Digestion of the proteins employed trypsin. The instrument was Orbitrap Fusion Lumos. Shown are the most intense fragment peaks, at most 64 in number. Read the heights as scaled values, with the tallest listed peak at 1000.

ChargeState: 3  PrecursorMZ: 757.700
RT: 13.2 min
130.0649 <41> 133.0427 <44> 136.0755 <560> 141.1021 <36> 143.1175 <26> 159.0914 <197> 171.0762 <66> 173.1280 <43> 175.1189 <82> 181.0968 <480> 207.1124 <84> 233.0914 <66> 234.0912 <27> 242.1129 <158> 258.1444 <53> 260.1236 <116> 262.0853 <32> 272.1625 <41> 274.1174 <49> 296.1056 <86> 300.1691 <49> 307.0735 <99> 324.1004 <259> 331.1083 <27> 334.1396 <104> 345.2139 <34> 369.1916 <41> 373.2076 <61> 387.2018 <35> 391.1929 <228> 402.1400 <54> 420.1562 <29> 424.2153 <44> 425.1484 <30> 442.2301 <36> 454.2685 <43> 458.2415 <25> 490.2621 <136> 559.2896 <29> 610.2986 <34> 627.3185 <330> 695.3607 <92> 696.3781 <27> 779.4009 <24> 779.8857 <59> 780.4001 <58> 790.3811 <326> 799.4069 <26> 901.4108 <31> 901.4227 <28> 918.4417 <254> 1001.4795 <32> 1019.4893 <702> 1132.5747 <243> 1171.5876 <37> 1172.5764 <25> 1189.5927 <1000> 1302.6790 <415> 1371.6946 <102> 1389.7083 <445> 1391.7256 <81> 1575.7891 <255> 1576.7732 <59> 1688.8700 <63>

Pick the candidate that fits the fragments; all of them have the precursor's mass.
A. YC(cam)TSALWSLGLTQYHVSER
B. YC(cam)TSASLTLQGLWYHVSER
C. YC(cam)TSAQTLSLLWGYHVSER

Which one? A, YC(cam)TSALWSLGLTQYHVSER.

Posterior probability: 0.99
Explained peaks: {"1189.5927": "y10", "1019.4893": "y8", "136.0755": "imm. Y", "1389.7083": "y12", "1302.6790": "y11", "627.3185": "y5", "790.3811": "y6", "324.1004": "b2", "1575.7891": "y13", "918.4417": "y7", "1132.5747": "y9", "391.1929": "y3", "159.0914": "imm. W", "242.1129": "internal TSA-18", "490.2621": "y4", "260.1236": "internal TSA", "1371.6946": "y12-18", "695.3607": "y12^2", "296.1056": "a2", "175.1189": "y1", "1688.8700": "y14", "373.2076": "internal TSAL", "779.8857": "y13-17^2", "258.1444": "internal SLG", "300.1691": "internal LW", "274.1174": "internal WS", "133.0427": "imm. C(cam)", "272.1625": "internal SAL", "369.1916": "internal LWS-18", "1171.5876": "y10-18", "387.2018": "internal LWS", "610.2986": "y5-17", "1001.4795": "y8-18", "262.0853": "internal C(cam)T", "901.4108": "y7-17", "425.1484": "b3", "420.1562": "internal C(cam)TSA", "234.0912": "internal C(cam)T-28", "1172.5764": "y10-17", "458.2415": "internal SALW", "779.4009": "y13-18^2"}